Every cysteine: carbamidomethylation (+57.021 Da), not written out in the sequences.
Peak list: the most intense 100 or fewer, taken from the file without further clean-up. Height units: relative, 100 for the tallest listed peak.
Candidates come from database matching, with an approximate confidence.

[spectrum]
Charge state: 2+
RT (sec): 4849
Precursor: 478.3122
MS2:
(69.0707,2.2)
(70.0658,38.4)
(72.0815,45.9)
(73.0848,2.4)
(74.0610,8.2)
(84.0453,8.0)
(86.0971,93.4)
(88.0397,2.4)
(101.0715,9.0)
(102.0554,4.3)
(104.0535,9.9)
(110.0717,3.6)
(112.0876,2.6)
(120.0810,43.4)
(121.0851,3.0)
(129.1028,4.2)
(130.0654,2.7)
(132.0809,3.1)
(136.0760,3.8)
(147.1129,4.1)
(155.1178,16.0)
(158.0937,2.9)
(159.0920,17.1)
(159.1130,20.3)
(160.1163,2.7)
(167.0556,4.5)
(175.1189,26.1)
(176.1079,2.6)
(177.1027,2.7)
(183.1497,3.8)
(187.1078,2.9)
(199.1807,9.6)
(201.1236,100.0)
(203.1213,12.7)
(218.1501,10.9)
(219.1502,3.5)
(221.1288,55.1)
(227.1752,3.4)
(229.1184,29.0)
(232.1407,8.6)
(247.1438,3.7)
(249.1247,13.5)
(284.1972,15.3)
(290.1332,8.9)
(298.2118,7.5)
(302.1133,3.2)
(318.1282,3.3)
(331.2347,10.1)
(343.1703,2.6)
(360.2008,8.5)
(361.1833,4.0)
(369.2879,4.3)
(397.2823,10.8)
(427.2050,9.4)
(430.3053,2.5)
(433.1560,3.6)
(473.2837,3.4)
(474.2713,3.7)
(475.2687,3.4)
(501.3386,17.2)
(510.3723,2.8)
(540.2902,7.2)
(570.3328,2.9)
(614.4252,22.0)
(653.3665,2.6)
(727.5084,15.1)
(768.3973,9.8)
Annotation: 72.0815 -> V immonium; 73.0848 -> V immonium iso1; 86.0971 -> L/I immonium; 88.0397 -> a1; 129.1028 -> y1-H2O; 147.1129 -> y1; 199.1807 -> int(II-CO); 201.1236 -> a2; 218.1501 -> y2; 227.1752 -> int(II); 229.1184 -> b2; 284.1972 -> int(LAV); 298.2118 -> int(ILA); 331.2347 -> y3; 397.2823 -> int(ILAV); 430.3053 -> y4; 501.3386 -> y5; 614.4252 -> y6; 727.5084 -> y7
Possible sequences:
* DIILAVIAK	almost certain, 99%
PTMs: none | Molecular formula: C45H82N10O12 | Calculated monoisotopic mass: 954.6114 Da | Precursor mass error: -1.6 ppm | Share of listed intensity explained: 49% | Bonds covered: 7 of 8 | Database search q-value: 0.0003 | Protein: 3-isopropylmalate dehydratase large subunit (leuC, A0ACD4B1P6) | Position in protein: 194-202

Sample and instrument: The sample is from Microbacterium sp. Conditions of this sample: strain: HG3. Enzyme: trypsin. Instrument for these spectra: Q Exactive HF.